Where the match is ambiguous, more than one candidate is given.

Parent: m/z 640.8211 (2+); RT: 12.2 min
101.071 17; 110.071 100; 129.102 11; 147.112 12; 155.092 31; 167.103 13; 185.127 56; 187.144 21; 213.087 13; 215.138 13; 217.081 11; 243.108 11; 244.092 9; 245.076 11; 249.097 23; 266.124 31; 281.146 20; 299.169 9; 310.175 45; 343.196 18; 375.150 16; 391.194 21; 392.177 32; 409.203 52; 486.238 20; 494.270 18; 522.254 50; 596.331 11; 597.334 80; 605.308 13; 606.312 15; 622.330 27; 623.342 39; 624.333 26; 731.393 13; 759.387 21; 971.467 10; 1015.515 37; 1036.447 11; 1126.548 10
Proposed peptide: HQGSVLHPDYK
Match probability: 99%
Mods: none
Formula: C57H85N17O17
Calculated mass: 1279.6309 Da
Error: -2.6 ppm
Matched intensity: 44%
Source protein: BRD4-interacting chromatin-remodeling complex-associated protein (BICRA, Q9NZM4)
Protein positions: 1091-1101
Species: Homo sapiens
Neutral mass: 1279.628 Da
Order not fixed by the main ion series: H1-Q2, G3-L6, P8-D9
Peaks accounted for: Imm-Q (101.071) | Imm-H (110.071) | y1-H2O (129.102) | y1 (147.112) | b2-NH3 (249.097) | b2 (266.124) | y2 (310.175) | b9^2+ (486.238) | y4 (522.254) | b6-NH3 (605.308) | b6 (622.330) | a7 (731.393) | b7 (759.387) | b9 (971.467) | y9 (1015.515) | y10-NH3 (1126.548)

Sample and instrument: The sample originates from Homo sapiens. HEK293 cells lysed in guanidine hydrochloride or RIPA buffer, digested, methyl-arginine peptides immunoenriched (including monomethyl-arginine), fractionated into 14 fractions; SILAC for knockdown/inhibitor experiments; nano-UPLC on Q Exactive. Sample conditions: strain: HEK293; material: cells; extract: total proteome; method: SILAC labelling; fraction: 03. The digesting enzyme was trypsin. Frag. method: HCD.